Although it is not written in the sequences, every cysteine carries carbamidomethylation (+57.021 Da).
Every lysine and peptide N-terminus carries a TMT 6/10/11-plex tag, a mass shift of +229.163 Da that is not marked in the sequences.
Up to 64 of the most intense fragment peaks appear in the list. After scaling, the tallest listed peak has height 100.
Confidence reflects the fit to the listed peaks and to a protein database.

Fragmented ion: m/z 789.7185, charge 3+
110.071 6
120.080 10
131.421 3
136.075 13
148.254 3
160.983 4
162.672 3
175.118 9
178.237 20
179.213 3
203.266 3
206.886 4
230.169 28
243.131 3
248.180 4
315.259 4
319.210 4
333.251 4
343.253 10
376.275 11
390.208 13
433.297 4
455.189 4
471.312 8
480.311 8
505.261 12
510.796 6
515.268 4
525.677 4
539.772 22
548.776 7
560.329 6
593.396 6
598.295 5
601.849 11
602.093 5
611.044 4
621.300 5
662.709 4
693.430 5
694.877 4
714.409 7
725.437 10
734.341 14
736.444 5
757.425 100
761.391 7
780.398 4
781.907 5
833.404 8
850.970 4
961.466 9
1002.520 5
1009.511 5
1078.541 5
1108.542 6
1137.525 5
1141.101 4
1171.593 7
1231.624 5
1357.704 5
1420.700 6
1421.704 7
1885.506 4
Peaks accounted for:
  175.118 y1 +R
  390.208 y4 +GGT
  734.341 y7 +TQD
  833.404 y8 +V
  961.466 y9 +Q
  1108.542 y10 +F
  343.253 b1 +I
  480.311 b2 +H
  593.396 b3 +I
  1009.511 b7
  505.261 b7^2
  548.776 b8^2 +S
  1078.541 b8-H2O
  539.772 b8-H2O^2
  621.300 b9-H2O^2
  315.259 a1
  455.189 GSYF internal
  110.071 H immonium
  120.080 F immonium
  136.075 Y immonium
  230.169 whole tag
Best match: IHIEDDGSYFQVTQDGGTR
Estimated probability: 99%
Elemental formula: C99[13C]4H156N27[15N]O36; Calculated monoisotopic mass: 2366.1342 Da; Source protein: Iron hydrogenase small subunit domain-containing protein (CIAO3, A0ABI7WK47); Position in protein: 41-59; Organism: Felis catus; Measured neutral mass: 2366.134 Da

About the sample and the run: The sample material stems from Felis catus. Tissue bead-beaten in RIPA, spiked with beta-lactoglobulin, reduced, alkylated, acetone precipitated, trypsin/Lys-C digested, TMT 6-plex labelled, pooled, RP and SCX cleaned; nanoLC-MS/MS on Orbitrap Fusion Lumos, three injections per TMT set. Sample details: material: kidney cortex. Digestion of the proteins employed trypsin. Acquisition was done on Orbitrap Fusion Lumos.